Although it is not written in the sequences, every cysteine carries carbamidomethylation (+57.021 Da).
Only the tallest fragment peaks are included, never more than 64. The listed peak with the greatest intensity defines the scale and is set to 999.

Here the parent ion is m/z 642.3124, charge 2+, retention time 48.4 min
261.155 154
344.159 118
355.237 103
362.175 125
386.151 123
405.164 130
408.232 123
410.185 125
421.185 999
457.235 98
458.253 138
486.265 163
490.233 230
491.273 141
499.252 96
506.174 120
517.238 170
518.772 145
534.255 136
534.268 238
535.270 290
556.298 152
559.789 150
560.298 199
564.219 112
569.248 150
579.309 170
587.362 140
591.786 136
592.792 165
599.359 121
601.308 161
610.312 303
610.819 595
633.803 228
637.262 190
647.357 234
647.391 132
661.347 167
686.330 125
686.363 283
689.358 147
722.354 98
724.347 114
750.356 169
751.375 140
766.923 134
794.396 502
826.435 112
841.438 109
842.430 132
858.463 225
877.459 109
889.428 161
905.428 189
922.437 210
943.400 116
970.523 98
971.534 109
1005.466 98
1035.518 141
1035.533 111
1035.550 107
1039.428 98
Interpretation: TM[Oxidation]LQM[Oxidation]ILCNK
P(correct): 99%
Modified residues: oxidation on M2 and oxidation on M5 | Chemical formula: C52H94N14O17S3 | Theoretical neutral mass: 1282.6084 Da | Precursor mass error: +1.5 ppm | Bond coverage: 8 of 9 | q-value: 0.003 | From protein: Annexin A10 (ANXA10, Q9UJ72) | Position in protein: 193-202 | Order taken from the database: N9-K10
Labelled peaks:
| m/z | ion |
|---|---|
| 261.155 | y2 |
| 344.159 | b3-H2O |
| 362.175 | b3 |
| 421.185 | y3 |
| 490.233 | b4 |
| 517.238 | y4-NH3 |
| 534.268 | y4 |
| 559.789 | y9-CH4SO 2+ |
| 591.786 | y9 2+ |
| 610.312 | p-CH4SO 2+ |
| 633.803 | p-NH3 2+ |
| 637.262 | b5 |
| 647.357 | y5 |
| 722.354 | a6 |
| 750.356 | b6 |
| 794.396 | y6 |
| 905.428 | y7-NH3 |
| 922.437 | y7 |
| 971.534 | y8-CH4SO |
| 1005.466 | b8-H2O |
| 1035.533 | y8 |

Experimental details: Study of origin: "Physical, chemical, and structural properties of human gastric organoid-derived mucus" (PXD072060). The study covers Homo sapiens and Sus scrofa domesticus. Digestion of the proteins employed trypsin. Note that the instrument was Bruker Daltonics timsTOF series.